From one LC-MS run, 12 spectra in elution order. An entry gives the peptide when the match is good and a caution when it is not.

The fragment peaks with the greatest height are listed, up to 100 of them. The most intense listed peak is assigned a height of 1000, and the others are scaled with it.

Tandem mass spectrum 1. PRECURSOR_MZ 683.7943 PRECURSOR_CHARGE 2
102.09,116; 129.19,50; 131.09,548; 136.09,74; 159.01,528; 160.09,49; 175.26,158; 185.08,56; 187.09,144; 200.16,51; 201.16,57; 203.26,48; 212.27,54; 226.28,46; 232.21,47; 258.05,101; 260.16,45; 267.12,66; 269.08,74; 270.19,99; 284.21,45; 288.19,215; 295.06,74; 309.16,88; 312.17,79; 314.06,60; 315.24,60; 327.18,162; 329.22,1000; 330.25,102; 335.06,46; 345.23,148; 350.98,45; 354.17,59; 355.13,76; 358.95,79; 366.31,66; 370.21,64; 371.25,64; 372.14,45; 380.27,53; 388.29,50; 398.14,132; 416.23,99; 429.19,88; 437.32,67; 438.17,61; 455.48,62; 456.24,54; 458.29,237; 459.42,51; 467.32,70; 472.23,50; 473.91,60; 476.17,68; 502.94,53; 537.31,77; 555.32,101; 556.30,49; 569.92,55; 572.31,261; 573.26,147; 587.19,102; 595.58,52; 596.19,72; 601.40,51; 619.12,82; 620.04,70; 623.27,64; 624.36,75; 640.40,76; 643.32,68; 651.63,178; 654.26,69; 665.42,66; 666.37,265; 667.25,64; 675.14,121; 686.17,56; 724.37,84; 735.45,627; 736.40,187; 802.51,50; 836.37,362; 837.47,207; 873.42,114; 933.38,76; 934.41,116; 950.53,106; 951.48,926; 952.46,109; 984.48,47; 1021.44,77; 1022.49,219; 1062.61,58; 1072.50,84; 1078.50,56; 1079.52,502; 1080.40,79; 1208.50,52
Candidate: SAEGAN[Deamidated]TYNEPGR
Assignment confidence: 60%
Other possibilities: SAEGANTYN[Deamidated]EPGR (prob. 35%)
The peaks do not settle the modification site.
Labelled peaks (best match):
329.22: y3
951.48: y8
735.45: y6
131.09: a2
159.01: b2
1079.52: y10
836.37: y7
572.31: y5
458.29: y4
1022.49: y9
288.19: b3
837.47: y7 isotope
736.40: y6 isotope
327.18: b4-18
175.26: y1
345.23: b4
398.14: b5-18
675.14: parent-18^2
934.41: y8-17
952.46: y8 isotope
555.32: y5-17
270.19: b3-18
416.23: b5
312.17: y3-17
1080.40: y10 isotope
1021.44: b10-17
933.38: y8-18
136.09: immonium Y
1208.50: y11
459.42: y4 isotope
388.29: a5
556.30: y5-17 isotope
232.21: y2
260.16: a3

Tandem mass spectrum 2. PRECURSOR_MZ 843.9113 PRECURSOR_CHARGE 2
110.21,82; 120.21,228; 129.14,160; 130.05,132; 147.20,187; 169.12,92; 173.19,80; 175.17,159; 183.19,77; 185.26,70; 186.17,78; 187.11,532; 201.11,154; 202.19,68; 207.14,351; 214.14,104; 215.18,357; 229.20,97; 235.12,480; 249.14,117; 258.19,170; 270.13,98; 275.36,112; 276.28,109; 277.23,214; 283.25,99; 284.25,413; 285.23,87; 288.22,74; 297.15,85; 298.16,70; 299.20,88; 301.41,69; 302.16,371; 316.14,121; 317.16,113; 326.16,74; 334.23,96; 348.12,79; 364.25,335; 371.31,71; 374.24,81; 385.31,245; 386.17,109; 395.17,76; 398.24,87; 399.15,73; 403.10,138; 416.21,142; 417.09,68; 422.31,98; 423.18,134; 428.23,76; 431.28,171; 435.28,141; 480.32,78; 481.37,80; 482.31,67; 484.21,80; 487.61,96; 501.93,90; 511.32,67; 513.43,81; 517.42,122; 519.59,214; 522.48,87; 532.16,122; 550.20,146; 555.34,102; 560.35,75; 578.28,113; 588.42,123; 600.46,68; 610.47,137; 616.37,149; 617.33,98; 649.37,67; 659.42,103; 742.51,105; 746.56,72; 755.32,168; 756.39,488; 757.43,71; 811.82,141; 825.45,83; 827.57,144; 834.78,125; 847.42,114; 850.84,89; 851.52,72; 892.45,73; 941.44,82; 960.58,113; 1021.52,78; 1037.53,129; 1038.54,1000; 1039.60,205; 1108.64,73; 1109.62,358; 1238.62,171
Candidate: DVSFEAPNAPHVFQ[Deamidated]K
Assignment confidence: 98%
Calculated mass: 1685.8049 Da; Precursor error: +1.8 ppm
Labelled peaks:
1038.54: y9
187.11: a2
756.39: y6
284.25: b3-18
302.16: b3
1109.62: y10
215.18: b2
120.21: immonium F
1039.60: y9 isotope
147.20: y1
431.28: b4-18
1238.62: y11
258.19: y2-18
129.14: y1-18
550.20: a5
827.57: y7
423.18: y3
578.28: b5
659.42: y5
555.34: y10^2
941.44: y8
110.21: immonium H
1021.52: y9-17
560.35: b5-18
746.56: b7
757.43: y6 isotope
649.37: b6

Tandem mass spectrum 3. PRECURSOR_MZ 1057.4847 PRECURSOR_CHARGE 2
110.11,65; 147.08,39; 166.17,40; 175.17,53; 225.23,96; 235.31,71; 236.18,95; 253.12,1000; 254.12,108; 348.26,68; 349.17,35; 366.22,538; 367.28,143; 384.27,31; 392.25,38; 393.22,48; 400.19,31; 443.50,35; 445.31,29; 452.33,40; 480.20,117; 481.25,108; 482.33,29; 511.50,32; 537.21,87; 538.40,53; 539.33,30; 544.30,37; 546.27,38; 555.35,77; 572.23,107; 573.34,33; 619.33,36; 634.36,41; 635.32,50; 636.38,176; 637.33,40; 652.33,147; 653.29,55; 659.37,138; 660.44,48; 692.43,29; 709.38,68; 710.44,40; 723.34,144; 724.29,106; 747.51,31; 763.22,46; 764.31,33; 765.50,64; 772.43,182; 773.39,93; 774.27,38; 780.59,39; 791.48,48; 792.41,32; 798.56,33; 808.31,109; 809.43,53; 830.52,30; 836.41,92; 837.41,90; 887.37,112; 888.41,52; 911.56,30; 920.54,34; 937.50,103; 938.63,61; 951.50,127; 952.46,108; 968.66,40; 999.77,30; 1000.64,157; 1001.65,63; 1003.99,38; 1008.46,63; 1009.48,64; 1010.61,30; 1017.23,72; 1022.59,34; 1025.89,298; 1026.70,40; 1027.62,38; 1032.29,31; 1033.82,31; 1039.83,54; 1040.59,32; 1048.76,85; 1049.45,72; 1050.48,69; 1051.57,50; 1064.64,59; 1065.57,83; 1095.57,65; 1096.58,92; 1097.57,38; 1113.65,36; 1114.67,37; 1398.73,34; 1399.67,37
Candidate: DHLNGN[Deamidated]GVEIIDISPM[Oxidation]GC[Carbamidomethyl]R
Assignment confidence: 70%
Other possibilities: DHLN[Deamidated]GNGVEIIDISPM[Oxidation]GC[Carbamidomethyl]R (prob. 25%)
The peaks do not settle the modification site.
Labelled peaks (best match):
253.12: b2
366.22: b3
636.38: y5
652.33: b6
723.34: y6
367.28: b3 isotope
951.50: y8
480.20: b4
808.31: b8
937.50: b9
225.23: a2
836.41: y7
537.21: b5
1048.76: parent-18^2
348.26: b3-18
709.38: b7
110.11: immonium H
938.63: b9 isotope
1064.64: y9
653.29: b6 isotope
175.17: y1
809.43: b8 isotope
635.32: b6-17
791.48: b8-17
634.36: b6-18
452.33: a4
637.33: y5 isotope
710.44: b7 isotope
392.25: y3
619.33: y5-17
692.43: b7-17

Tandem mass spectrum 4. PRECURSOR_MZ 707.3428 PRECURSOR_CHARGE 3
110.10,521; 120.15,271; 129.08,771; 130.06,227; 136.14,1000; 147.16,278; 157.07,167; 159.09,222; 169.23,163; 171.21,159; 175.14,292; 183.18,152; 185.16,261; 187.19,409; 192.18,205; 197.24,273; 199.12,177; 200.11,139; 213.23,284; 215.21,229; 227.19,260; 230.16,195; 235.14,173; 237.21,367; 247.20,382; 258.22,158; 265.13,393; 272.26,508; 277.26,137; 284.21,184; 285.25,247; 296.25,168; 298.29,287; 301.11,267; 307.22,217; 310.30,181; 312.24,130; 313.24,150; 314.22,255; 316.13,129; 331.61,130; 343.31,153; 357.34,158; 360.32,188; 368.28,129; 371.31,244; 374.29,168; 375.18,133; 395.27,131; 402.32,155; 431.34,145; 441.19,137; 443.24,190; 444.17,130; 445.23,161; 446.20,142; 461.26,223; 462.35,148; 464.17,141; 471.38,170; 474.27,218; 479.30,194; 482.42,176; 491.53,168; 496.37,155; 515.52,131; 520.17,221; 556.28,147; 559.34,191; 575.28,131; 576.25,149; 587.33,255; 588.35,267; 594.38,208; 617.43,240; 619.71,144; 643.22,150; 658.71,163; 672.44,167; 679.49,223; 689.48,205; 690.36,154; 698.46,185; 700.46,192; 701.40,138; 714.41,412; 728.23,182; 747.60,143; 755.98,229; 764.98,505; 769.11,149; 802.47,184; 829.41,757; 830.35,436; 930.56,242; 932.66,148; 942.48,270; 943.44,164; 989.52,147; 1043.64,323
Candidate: YTITLPDTC[Carbamidomethyl]LIN[Deamidated]GHNVC[Carbamidomethyl]K
Assignment confidence: 99%
Calculated mass: 2119.0078 Da; Precursor error: -0.6 ppm
Labelled peaks:
136.14: immonium Y
129.08: y1-18
829.41: y7
110.10: immonium H
764.98: y13^2
830.35: y7 isotope
714.41: y6
265.13: b2
247.20: b2-18
237.21: a2
147.16: y1
942.48: y8
461.26: b4-18
307.22: y2
689.48: b6
479.30: b4
943.44: y8 isotope

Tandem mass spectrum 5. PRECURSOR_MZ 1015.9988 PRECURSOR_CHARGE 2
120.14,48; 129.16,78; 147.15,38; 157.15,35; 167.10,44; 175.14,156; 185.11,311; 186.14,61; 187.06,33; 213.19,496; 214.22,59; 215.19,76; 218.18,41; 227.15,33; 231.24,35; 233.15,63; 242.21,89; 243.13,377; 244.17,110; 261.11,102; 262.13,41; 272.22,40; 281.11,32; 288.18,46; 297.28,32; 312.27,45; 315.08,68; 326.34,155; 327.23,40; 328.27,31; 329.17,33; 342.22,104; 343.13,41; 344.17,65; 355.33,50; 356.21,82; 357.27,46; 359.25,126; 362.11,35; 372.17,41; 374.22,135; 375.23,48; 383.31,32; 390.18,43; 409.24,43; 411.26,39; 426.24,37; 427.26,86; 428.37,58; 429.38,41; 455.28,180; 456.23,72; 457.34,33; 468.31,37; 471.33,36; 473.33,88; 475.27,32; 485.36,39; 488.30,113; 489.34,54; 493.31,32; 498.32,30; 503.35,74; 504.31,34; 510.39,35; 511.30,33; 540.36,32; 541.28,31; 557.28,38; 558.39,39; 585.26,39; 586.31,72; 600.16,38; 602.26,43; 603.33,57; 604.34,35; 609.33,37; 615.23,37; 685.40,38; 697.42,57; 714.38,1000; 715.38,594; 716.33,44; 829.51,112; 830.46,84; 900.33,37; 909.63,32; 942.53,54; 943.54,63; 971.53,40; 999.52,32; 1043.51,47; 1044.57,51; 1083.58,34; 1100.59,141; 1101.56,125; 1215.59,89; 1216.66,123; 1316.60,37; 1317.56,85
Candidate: LVIEMETN[Deamidated]GTIDPEEAIR
Assignment confidence: 90%
Calculated mass: 2029.9878 Da; Precursor error: -2.3 ppm
Labelled peaks:
714.38: y6
213.19: b2
185.11: a2
455.28: b4
175.14: y1
326.34: b3
1100.59: y10
359.25: y3
1101.56: y10 isotope
488.30: y4
829.51: y7
342.22: y3-17
1215.59: y11
427.26: a4
1317.56: b12
456.23: b4 isotope
586.31: b5
942.53: y8
1043.51: y9
288.18: y2
971.53: b9-17
558.39: a5
1316.60: y12
471.33: y4-17
157.15: y1-18
1083.58: y10-17

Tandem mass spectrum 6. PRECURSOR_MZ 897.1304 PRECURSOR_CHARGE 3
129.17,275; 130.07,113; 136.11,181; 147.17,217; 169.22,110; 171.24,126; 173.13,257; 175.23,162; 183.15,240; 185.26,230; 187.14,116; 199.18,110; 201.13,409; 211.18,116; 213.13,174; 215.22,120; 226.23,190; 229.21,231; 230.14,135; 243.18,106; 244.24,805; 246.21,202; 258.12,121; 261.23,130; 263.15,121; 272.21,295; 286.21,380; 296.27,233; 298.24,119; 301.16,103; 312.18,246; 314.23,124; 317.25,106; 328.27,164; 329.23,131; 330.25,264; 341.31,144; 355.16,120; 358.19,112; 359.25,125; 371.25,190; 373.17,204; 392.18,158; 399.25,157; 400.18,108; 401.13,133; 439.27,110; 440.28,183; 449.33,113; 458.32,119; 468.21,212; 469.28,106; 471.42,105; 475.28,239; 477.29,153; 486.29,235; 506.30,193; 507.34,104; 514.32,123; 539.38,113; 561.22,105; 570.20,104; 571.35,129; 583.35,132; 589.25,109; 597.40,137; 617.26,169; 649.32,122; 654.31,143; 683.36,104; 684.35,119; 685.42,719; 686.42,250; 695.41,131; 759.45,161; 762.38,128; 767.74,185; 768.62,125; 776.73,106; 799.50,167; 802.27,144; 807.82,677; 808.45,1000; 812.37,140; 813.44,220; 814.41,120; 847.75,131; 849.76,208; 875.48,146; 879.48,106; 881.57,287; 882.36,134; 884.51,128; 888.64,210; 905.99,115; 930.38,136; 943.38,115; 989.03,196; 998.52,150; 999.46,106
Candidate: LSLGDLDTLM[Oxidation]PQDM[Dioxidation]INAKPISAAVK
Assignment confidence: 85%
Calculated mass: 2688.3714 Da; Precursor error: -0.8 ppm
Labelled peaks:
685.42: y7
807.82: y15^2
201.13: b2
286.21: a3
881.57: y16^2
173.13: a2
686.42: y7 isotope
183.15: b2-18
475.28: y5
486.29: b5
813.44: y8
147.17: y1
468.21: b5-18
246.21: y2
371.25: b4
759.45: y14^2
998.52: y10
695.41: y13^2
571.35: y6-17 or a6
884.51: y9
314.23: b3
814.41: y8 isotope
999.46: y10 isotope
317.25: y3

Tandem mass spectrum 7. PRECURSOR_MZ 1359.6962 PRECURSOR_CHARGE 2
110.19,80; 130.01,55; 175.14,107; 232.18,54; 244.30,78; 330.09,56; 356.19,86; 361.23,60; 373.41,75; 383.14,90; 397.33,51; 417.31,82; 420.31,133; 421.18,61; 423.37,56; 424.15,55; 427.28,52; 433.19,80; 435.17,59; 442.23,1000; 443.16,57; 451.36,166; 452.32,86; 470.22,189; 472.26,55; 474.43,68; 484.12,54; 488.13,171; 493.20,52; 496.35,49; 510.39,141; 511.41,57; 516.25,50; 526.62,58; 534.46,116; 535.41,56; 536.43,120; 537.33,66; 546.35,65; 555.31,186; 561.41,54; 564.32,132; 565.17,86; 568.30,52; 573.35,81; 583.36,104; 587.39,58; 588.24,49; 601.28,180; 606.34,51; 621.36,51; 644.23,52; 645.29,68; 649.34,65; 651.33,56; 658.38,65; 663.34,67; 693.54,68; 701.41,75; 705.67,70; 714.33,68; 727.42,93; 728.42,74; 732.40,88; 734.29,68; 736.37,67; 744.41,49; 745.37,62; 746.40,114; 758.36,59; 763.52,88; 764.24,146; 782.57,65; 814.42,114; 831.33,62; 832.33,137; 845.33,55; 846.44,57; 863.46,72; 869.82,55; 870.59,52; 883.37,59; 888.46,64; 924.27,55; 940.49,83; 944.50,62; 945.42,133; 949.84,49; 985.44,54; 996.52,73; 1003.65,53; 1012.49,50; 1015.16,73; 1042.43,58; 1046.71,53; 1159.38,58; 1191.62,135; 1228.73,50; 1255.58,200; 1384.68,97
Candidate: SEISALYVEDNIEPM[Oxidation]AGTNIIPGLR
Assignment confidence: 90%
Calculated mass: 2717.3582 Da; Precursor error: +7.2 ppm
Labelled peaks:
442.23: y4
1255.58: y12
470.22: b5-18
555.31: y5
601.28: b6
488.13: b5
764.24: b7
746.40: b7-18
175.14: y1
583.36: b6-18
1384.68: y13
940.49: y9
417.31: b4
573.35: a6
863.46: b8
736.37: a7
782.57: y7
883.37: y8
443.16: y4 isotope
651.33: y6-17
330.09: b3
845.33: b8-18

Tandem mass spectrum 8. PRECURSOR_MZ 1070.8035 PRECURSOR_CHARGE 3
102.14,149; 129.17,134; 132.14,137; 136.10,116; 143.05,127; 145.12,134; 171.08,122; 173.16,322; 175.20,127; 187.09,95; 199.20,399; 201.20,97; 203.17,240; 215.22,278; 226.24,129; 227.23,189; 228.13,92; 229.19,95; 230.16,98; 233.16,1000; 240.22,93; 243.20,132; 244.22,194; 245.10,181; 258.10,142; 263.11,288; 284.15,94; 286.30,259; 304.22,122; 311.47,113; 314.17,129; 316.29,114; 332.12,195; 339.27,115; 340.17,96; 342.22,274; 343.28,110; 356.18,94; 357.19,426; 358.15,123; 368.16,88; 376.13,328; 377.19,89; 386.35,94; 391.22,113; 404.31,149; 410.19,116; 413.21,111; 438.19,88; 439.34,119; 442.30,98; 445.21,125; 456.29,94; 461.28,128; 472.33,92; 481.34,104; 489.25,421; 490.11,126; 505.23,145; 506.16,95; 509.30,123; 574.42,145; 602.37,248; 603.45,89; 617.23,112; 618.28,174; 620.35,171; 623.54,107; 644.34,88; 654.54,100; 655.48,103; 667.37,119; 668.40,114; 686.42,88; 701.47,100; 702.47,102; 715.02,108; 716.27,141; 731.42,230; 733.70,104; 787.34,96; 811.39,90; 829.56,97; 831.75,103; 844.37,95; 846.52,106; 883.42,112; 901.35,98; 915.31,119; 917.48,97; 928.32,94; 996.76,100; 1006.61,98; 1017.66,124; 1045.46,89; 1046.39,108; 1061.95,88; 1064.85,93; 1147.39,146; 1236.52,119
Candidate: LIDM[Oxidation]LEDC[Carbamidomethyl]DDVQEVYHN[Deamidated]GEISDEVAATL
Assignment confidence: 85%
Other possibilities: LIDM[Oxidation]LEDC[Carbamidomethyl]DDVQ[Deamidated]EVYHNGEISDEVAATL (prob. 10%)
The peaks do not settle the modification site.
Calculated mass: 3209.3904 Da; Precursor error: -0.5 ppm
Labelled peaks (best match):
233.16: y2
357.19: y4-18 or b6-18^2
489.25: b4
199.20: a2
342.22: b3
602.37: b5
731.42: b6
227.23: b2
132.14: y1
461.28: a4
490.11: b4 isotope
304.22: y3
1236.52: b10
136.10: immonium Y
846.52: b14^2 or b7
456.29: y5-18

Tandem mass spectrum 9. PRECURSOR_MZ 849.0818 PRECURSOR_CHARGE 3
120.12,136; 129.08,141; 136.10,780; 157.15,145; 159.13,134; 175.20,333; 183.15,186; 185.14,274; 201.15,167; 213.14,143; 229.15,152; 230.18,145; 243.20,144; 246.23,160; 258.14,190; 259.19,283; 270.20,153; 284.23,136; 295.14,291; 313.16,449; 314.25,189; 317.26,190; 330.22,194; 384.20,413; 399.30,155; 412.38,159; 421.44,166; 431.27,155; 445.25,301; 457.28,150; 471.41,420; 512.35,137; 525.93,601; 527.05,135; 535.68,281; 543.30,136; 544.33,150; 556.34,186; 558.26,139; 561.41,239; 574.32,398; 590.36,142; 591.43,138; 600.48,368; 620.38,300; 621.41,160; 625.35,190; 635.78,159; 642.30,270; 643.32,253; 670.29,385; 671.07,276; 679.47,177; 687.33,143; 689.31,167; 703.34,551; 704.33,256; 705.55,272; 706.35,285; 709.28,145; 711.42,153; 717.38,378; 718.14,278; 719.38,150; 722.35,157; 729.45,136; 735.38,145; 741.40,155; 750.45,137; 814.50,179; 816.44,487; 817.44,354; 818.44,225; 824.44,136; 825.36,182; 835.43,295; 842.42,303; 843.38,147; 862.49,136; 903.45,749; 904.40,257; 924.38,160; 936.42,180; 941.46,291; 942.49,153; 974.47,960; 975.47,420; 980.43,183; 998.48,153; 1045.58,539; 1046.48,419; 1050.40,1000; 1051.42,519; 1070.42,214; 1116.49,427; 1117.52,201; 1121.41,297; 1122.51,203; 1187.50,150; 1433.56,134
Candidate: VTQQNASLVEEASAAAASLEEQAAR isolated at M+1
Assignment confidence: 55%
Labelled peaks:
1050.40: b21^2
974.47: y9
903.45: y8
703.34: y6
1045.58: y10
816.44: y7
1116.49: y11
471.41: b9^2
975.47: y9 isotope
1046.48: y10 isotope
574.32: y5
670.29: b13-18^2
600.48: b11^2
175.20: y1
842.42: b8
445.25: y4
941.46: b9
642.30: b6
904.40: y8 isotope
704.33: y6 isotope
1117.52: y11 isotope
625.35: b6-17
317.26: y3
183.15: b2-18
825.36: b8-17
679.47: b13^2
201.15: b2
246.23: y2
635.78: b12^2
741.40: b15-18^2
942.49: b9 isotope
229.15: y2-17 or b4^2
457.28: b4
843.38: b8 isotope
157.15: y1-18
750.45: b15^2
824.44: b8-18
543.30: a5
159.13: y3^2

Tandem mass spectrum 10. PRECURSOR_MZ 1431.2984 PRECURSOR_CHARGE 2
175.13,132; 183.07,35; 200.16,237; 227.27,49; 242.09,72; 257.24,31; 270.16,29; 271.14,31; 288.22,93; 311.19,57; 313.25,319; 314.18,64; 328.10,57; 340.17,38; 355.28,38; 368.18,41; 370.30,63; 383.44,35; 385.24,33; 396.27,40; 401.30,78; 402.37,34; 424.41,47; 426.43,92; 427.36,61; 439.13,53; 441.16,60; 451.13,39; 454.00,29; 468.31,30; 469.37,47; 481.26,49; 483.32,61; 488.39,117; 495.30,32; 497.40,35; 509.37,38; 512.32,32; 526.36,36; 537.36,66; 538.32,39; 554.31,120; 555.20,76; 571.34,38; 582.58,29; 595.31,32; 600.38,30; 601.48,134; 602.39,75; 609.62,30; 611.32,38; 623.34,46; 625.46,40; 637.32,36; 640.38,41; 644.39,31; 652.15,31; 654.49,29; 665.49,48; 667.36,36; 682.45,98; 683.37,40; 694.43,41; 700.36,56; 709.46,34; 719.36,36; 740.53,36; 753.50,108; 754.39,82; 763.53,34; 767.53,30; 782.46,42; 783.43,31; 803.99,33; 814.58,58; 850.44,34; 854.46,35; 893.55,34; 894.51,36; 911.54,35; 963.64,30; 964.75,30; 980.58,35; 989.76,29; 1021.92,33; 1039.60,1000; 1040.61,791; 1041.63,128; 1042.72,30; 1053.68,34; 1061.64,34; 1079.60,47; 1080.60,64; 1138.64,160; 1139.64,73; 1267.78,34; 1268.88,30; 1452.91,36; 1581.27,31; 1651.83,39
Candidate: AQILQQAGTSVLAQANQ[Deamidated]VPQNVLSLLR
Assignment confidence: 65%
Other possibilities: AQILQQAGTSVLAQANQVPQ[Deamidated]NVLSLLR (prob. 15%); AQILQQAGTSVLAQAN[Deamidated]QVPQNVLSLLR (prob. 10%)
The peaks do not settle the modification site.
Labelled peaks (best match):
1039.60: y9
1040.61: y9 isotope
313.25: b3
200.16: b2
1138.64: y10
601.48: y5
175.13: y1
554.31: b5
488.39: y4
753.50: b7
682.45: b6
288.22: y2
426.43: b4
401.30: y3
1139.64: y10 isotope
537.36: b5-17
1080.60: b11-17
814.58: y7
665.49: b6-17
1079.60: b11-18
782.46: a8
683.37: b6 isotope
894.51: b9-17
526.36: a5
183.07: b2-17
980.58: b10-18
911.54: b9
893.55: b9-18
1267.78: y11
1268.88: y11 isotope
654.49: a6

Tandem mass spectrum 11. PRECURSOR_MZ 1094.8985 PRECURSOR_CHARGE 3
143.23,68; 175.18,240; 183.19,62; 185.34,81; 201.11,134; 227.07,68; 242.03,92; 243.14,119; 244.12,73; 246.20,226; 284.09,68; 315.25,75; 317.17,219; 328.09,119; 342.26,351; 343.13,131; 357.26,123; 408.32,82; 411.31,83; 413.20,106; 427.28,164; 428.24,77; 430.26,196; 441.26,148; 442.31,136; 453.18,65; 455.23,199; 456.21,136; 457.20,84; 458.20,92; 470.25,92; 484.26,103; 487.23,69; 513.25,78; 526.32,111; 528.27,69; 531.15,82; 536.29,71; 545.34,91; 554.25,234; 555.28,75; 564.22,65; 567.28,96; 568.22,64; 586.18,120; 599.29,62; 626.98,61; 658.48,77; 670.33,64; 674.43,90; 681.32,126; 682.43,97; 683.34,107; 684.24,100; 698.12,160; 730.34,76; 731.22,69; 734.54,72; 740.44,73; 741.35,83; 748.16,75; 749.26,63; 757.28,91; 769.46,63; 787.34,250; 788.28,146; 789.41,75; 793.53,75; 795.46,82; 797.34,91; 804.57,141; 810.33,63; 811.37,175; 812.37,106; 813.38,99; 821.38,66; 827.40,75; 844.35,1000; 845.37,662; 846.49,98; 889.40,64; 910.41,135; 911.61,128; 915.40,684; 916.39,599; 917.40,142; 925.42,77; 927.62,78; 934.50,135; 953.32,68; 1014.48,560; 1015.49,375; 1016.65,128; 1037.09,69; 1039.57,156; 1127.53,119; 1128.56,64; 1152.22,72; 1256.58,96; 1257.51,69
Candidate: LLDIVQEVQN[Deamidated]GSESISTAAAQIVAGNQDLAAR
Assignment confidence: 30%
Other possibilities: LLDIVQEVQNGSESISTAAAQIVAGNQ[Deamidated]DLAAR (prob. 20%); LLDIVQEVQ[Deamidated]NGSESISTAAAQIVAGNQDLAAR (prob. 15%); LLDIVQEVQNGSESISTAAAQ[Deamidated]IVAGNQDLAAR (prob. 10%)
The peaks do not settle the modification site.
Labelled peaks (best match):
844.35: y8
915.40: y9
845.37: y8 isotope
1014.48: y10
1015.49: y10 isotope
342.26: b3
787.34: y7
175.18: y1
554.25: b5
246.20: y2
317.17: y3
455.23: b4
430.26: y4
811.37: b7
427.28: a4
788.28: y7 isotope
934.50: b18-18^2
910.41: b8
1127.53: y11
526.32: a5
413.20: y4-17
812.37: b7 isotope
458.20: y9^2
545.34: y5
827.40: y8-17
555.28: b5 isotope
536.29: b5-18
528.27: y5-17
1037.09: y21^2
227.07: b2
564.22: y11^2
1128.56: y11 isotope

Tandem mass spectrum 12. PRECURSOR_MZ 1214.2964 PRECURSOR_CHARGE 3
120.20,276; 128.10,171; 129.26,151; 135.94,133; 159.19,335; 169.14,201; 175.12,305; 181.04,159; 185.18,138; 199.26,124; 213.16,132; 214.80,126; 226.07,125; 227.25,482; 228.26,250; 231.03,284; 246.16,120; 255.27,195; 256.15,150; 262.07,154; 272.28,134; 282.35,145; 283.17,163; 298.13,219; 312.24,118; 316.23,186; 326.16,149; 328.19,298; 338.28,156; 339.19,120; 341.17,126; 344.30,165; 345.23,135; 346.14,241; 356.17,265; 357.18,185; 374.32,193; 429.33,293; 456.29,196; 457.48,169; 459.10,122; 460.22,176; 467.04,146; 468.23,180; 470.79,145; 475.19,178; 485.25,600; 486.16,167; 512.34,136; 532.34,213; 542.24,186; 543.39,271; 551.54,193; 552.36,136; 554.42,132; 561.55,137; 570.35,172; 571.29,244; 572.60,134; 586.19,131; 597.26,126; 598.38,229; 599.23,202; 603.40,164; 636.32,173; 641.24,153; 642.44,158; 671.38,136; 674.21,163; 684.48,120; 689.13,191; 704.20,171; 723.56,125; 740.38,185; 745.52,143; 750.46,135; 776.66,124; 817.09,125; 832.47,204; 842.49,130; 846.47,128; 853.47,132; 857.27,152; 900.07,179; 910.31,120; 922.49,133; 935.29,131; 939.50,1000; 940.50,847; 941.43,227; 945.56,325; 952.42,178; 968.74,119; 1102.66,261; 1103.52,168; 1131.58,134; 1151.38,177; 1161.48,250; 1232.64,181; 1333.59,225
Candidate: [Acetyl]-IVTEIFDEVAEAHLIQPTFITEYPAEVSPLAR
Assignment confidence: 40%
Labelled peaks:
939.50: y9
485.25: b4
227.25: a2
175.12: y1
328.19: a3
120.20: immonium F
543.39: y5
356.17: b3
1102.66: y10
598.38: b5
832.47: a7
456.29: y4
255.27: b2
570.35: a5
1103.52: y10 isotope
486.16: b4 isotope
642.44: y6
1131.58: a10
272.28: y5^2
135.94: immonium Y
842.49: y8
723.56: y13^2
246.16: y2

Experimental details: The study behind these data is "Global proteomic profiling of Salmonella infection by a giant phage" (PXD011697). Sample conditions: organism: Salmonella enterica serovar Typhimurium; material: cells; medium: M9CA medium with glucose. Enzyme used for proteolysis: trypsin. Instrument: Orbitrap Fusion Lumos. The fragment scans are low resolution (about ±0.5 m/z).